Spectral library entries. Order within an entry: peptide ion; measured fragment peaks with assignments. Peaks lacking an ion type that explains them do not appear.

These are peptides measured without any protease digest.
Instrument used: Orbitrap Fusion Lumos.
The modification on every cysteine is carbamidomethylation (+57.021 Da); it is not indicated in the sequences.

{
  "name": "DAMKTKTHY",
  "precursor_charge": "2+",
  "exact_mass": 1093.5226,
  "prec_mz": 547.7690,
  "mzs": [104.053,110.071,136.076,159.076,182.081,187.071,239.113,260.142,318.110,319.139,420.186,468.255,539.256,631.317,649.329,759.415,776.396,777.423,885.462,890.456,895.440,908.463,913.452,979.499,1094.526],
  "intensities": [40,18,15,47,16,47,15,30,10,66,37,40,19,20,162,30,16,196,87,23,28,187,254,118,999],
  "label": ["immonium M","immonium H","immonium Y","a2","y1","b2","int(TH)","int(MK)","b3","y2","y3","int(TKTH)","parent-NH3^2","y5-H2O","y5","y6-H2O","b7","y6","a8","y7-H2O","b8-H2O","y7","b8","y8","parent"]
}
Certainty: 0.99

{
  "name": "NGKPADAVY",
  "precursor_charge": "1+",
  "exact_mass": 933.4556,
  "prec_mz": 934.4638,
  "mzs": [172.071,258.107,281.149,284.123,286.138,300.166,354.212,355.160,357.175,397.217,412.217,451.227,454.228,468.254,566.257,583.282,635.302,637.289,654.319,725.392,753.387,763.399,820.422,917.436],
  "intensities": [14,19,21,492,64,85,33,999,26,56,17,33,480,59,37,108,313,43,153,53,184,58,34,27],
  "label": ["b2","int(ADA)","y2","int(PAD)","int(DAV)","b3","int(GKPA)","int(PADA)","int(ADAV)","b4","int(KPAD)","b5-NH3","int(PADAV)","b5","b6-NH3","b6","y6","b7-NH3","b7","a8","b8","y7","y8","parent-NH3"]
}
Certainty: 0.99

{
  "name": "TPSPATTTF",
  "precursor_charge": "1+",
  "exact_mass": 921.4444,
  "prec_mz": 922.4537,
  "mzs": [120.080,171.112,199.107,238.117,249.122,252.133,256.128,267.133,270.144,282.143,286.139,353.180,355.195,357.175,365.180,371.192,383.191,426.234,436.217,451.217,454.227,469.230,472.238,527.281,537.265,555.275,637.318,656.322,724.354,739.359,803.398,821.402],
  "intensities": [61,376,465,198,96,477,247,200,566,44,436,673,40,194,96,262,160,197,539,42,727,58,141,48,298,215,999,111,77,112,58,102],
  "label": ["immonium F","a2","b2","int(SPA-H2O)","y2-H2O","int(PAT-H2O)","int(SPA)","y2","int(PAT)","int(PSP)","b3","int(PSPA)","a4","int(SPAT)","b4-H2O","int(PATT)","b4","a5","b5-H2O","y4-H2O","b5","y4","int(PATTT)","a6","b6-H2O","b6","y6","b7","y7","b8-H2O","y8-H2O","y8"]
}
Certainty: 0.99